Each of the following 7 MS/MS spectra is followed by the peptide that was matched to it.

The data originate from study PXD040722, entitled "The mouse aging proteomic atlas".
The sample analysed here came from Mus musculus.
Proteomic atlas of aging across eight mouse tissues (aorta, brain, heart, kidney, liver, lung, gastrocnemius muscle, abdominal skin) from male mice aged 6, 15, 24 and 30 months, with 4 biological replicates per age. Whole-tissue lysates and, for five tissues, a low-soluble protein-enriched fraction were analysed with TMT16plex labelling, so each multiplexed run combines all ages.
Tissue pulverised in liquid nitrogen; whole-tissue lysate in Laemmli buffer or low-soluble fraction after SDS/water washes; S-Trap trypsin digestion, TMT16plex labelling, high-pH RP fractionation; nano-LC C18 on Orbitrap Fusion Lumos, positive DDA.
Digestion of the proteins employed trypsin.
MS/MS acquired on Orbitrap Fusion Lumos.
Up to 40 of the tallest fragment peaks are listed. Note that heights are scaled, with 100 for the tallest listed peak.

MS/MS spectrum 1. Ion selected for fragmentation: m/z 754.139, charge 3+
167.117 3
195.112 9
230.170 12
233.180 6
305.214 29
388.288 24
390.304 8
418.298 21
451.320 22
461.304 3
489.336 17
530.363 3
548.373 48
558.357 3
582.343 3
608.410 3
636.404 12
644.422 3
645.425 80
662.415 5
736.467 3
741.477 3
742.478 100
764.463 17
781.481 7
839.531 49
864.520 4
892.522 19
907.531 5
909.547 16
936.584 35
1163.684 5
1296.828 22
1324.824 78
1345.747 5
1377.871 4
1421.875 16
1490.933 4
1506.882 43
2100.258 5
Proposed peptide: (tmtpro)-LAFQQK(tmtpro)PPPPPK(tmtpro), 0.99
Mods: a TMTpro tag on the N-terminus, a TMTpro tag on K6 and a TMTpro tag on K12
Theoretical neutral mass: 2259.3925 Da
Explained intensity: 79%
Source protein: ATP-dependent clpX-like chaperone, mitochondrial (Clpx, Q9JHS4)
Protein positions: 160-171
Order not fixed by the main ion series: none
Explained peaks:
  167.12 int PP-CO
  195.11 int PP
  305.21 tag ion
  390.30 a1
  418.30 b1
  451.32 y1
  489.34 b2
  530.36 y2-H2O
  548.37 y2
  608.41 a3
  636.40 b3
  645.43 y3
  736.47 a4
  742.48 y4
  764.46 b4
  839.53 y5
  892.52 b5
  936.58 y6
  1296.83 a6
  1324.82 b6
  1421.88 b7

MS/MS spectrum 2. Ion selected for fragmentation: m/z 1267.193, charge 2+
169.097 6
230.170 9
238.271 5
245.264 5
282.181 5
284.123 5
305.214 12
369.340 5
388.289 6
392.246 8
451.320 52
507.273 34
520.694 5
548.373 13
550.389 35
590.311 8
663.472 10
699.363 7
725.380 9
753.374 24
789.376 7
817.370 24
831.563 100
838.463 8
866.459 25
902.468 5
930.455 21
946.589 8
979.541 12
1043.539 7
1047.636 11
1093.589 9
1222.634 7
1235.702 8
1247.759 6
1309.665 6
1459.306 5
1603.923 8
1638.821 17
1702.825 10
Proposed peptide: (tmtpro)-SDM(ox)YILNESLTDPAIVK(tmtpro), 0.99
Mods: a TMTpro tag on the N-terminus, oxidation on M3 and a TMTpro tag on K17
Theoretical neutral mass: 2532.3642 Da
Explained intensity: 84%
Source protein: Exosome complex component 10 (Exosc10, P56960)
Protein positions: 347-363
Order not fixed by the main ion series: M3-Y4, N7-E8, S9-L10, P13-A14
Explained peaks:
  169.10 int PA
  282.18 int PAI
  284.12 int DPA
  305.21 tag ion
  392.25 b1
  451.32 y1
  507.27 b2
  550.39 y2
  590.31 b3-CH4SO
  663.47 y3
  753.37 b4-CH4SO
  789.38 a4
  817.37 b4
  831.56 y5
  866.46 b5-CH4SO
  930.46 b5
  946.59 y6
  979.54 b6-CH4SO
  1043.54 b6
  1047.64 y7
  1093.59 b7-CH4SO
  1222.63 b8-CH4SO
  1247.76 y9
  1309.67 b9-CH4SO
  1603.92 y12
  1638.82 b12-CH4SO
  1702.83 b12

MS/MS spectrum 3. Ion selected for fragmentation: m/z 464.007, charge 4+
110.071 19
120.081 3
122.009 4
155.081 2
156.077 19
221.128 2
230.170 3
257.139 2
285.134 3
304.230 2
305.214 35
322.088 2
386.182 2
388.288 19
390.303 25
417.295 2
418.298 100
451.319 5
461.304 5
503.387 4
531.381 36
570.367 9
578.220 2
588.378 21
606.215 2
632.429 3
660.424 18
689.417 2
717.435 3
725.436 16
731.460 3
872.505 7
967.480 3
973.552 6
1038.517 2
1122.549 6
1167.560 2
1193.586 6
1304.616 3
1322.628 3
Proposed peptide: [+304.2071]-LLEAC[+45.9877]TFHK[+304.2071]H, 0.90
Source protein: Serotransferrin (Tf, Q921I1)
Protein positions: 688-697
Explained peaks:
  110.07 H immonium
  120.08 F immonium
  156.08 y1
  257.14 int FH-CO
  285.13 int FH
  305.21 tag ion
  322.09 int AC[+45.9877]T
  386.18 int TFH
  390.30 a1
  418.30 b1
  503.39 a2
  531.38 b2
  570.37 y2-H2O
  588.38 y2
  632.43 a3
  660.42 b3
  717.44 int FHK[+304.2071]
  725.44 y3
  731.46 b4
  872.51 y4
  973.55 y5
  1122.55 y6
  1193.59 y7
  1304.62 y8-H2O
  1322.63 y8

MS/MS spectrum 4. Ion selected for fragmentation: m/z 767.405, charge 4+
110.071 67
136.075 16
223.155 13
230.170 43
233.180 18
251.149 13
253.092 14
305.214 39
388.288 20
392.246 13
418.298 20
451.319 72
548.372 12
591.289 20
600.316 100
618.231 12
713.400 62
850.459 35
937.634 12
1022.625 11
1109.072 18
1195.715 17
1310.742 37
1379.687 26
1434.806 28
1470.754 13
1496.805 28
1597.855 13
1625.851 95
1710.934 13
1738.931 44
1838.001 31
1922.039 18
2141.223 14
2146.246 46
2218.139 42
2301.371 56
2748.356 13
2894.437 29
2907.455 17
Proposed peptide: [+304.2071]-SLK[+304.2071]EEDGEEIVTYDHLC[+45.9877]K[+304.2071], 0.90
Explained peaks:
  110.07 H immonium
  136.08 Y immonium
  223.16 int HL-CO
  251.15 int HL
  253.09 int DH
  305.21 tag ion
  392.25 b1
  451.32 y1
  600.32 y2
  713.40 y3
  850.46 y4
  937.63 b3
  1109.07 b14++
  1195.72 b5
  1310.74 b6
  1496.81 b8
  1597.86 a9
  1625.85 b9
  1710.93 a10
  1738.93 b10
  1838.00 b11
  1922.04 b12-NH3

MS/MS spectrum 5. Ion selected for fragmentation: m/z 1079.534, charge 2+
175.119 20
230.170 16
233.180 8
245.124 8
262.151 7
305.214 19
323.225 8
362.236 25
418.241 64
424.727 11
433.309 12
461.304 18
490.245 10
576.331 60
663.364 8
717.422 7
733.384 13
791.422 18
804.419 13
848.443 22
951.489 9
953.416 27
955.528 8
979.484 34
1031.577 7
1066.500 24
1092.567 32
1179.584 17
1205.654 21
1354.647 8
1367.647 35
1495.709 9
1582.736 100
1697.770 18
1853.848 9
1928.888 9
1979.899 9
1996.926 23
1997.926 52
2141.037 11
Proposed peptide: [+304.2071]-GVDSQGMLLC[+45.9877]ASVEGVSR, 0.90
Source protein: Tyrosine--tRNA ligase, cytoplasmic (Yars1, Q91WQ3)
Protein positions: 433-450
Explained peaks:
  175.12 y1
  245.12 y2-NH3
  262.15 y2
  305.21 tag ion
  362.24 b1
  418.24 y4
  433.31 a2
  461.30 b2
  576.33 b3
  663.36 b4
  733.38 y7
  791.42 b5
  804.42 y8
  848.44 b6
  951.49 a7
  953.42 y9
  979.48 b7
  1066.50 y10
  1092.57 b8
  1179.58 y11
  1205.65 b9
  1354.65 b10
  1367.65 y13
  1495.71 y14
  1582.74 y15
  1697.77 y16

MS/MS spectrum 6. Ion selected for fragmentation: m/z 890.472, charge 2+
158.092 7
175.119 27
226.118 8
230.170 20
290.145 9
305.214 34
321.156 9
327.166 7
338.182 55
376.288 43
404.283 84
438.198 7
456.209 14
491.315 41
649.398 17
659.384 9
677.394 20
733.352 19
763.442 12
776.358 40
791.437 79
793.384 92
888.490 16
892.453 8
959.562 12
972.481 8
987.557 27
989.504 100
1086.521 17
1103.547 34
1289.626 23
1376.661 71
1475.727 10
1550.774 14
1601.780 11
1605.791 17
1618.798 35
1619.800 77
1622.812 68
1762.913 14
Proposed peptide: (tmtpro)-VSWNPVPGATEYR, 0.99
Mods: a TMTpro tag on the N-terminus
Theoretical neutral mass: 1778.9276 Da
Explained intensity: 75%
Source protein: Collagen alpha-1(VII) chain (Col7a1, Q63870)
Protein positions: 527-539
Order not fixed by the main ion series: P7-E11
Explained peaks:
  158.09 y1-NH3
  175.12 y1
  226.12 int PGA
  305.21 tag ion
  321.16 y2-NH3
  327.17 int PGAT
  338.18 y2
  376.29 a1
  404.28 b1
  456.21 int PGATE
  491.32 b2
  649.40 a3
  659.38 b3-H2O
  677.39 b3
  763.44 a4
  776.36 y7-NH3
  791.44 b4
  793.38 y7
  888.49 b5
  892.45 y8
  959.56 a6
  972.48 y9-NH3
  987.56 b6
  989.50 y9
  1086.52 y10-NH3
  1103.55 y10
  1289.63 y11
  1376.66 y12

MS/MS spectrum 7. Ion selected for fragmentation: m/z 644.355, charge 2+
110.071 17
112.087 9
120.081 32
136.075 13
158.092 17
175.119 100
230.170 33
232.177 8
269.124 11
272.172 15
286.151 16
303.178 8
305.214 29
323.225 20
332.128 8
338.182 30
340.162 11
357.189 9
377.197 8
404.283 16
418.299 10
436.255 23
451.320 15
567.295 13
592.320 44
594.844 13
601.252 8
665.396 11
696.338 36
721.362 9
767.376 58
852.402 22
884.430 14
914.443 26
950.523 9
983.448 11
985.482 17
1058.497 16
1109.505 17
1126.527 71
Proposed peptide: (tmtpro)-VFNVGEYR, 0.98
Mods: a TMTpro tag on the N-terminus
Theoretical neutral mass: 1286.6944 Da
Explained intensity: 33%
Source protein: 6-phosphofructo-2-kinase/fructose-2, 6-biphosphatase 3 splice variant 2 (Pfkfb3, A7UAK5)
Protein positions: 68-75
Order not fixed by the main ion series: F2-N3, V4-E6
Explained peaks:
  112.09 R-NH3 immonium
  120.08 F immonium
  136.08 Y immonium
  158.09 y1-NH3
  175.12 y1
  305.21 tag ion
  338.18 y2
  404.28 b1
  665.40 b3
  884.43 y7
  950.52 b6